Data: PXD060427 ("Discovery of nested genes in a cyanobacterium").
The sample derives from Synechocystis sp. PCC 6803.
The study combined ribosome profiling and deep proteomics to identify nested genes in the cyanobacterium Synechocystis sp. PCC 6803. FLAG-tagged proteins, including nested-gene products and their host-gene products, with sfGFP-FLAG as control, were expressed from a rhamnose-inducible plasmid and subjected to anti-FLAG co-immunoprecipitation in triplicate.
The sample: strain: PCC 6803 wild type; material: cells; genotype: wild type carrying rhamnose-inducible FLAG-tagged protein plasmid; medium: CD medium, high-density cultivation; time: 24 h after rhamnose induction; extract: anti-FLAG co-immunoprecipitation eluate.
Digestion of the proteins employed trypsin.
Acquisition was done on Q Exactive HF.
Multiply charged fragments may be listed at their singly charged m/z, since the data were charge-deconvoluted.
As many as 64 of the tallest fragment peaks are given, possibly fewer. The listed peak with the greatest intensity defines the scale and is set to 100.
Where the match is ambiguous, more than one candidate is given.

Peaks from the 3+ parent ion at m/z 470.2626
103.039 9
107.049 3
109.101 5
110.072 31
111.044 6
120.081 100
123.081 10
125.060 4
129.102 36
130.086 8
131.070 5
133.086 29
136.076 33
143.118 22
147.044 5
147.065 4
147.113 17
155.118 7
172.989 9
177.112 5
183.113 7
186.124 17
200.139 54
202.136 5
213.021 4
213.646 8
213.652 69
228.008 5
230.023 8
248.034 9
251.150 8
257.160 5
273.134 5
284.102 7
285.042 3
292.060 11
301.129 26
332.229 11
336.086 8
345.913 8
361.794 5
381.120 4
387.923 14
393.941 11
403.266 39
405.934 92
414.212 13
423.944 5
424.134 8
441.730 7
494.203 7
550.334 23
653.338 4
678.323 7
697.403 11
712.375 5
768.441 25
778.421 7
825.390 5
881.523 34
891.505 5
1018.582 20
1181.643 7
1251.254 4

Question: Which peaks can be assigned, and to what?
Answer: 147.113 y(1)+ | 332.229 y(3)+ | 403.266 y(4)+ | 202.136 y(4)++ | 550.334 y(5)+ | 697.403 y(6)+ | 768.441 y(7)+ | 881.523 y(8)+ | 1018.582 y(9)+ | 1181.643 y(10)+ | 712.375 b(6)+ | 129.102 y(1)-H2O+ | 130.086 y(1)-NH3+ | 200.139 a(2)+ | 186.124 internal GK | 251.150 internal HL | 257.160 internal AGK | 273.134 internal YH-CO | 301.129 internal YH | 414.212 internal LYH | 110.072 Imm-H | 120.081 Imm-F | 136.076 Imm-Y

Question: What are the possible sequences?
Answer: NLYHLAFFAGKK
How sure: 99%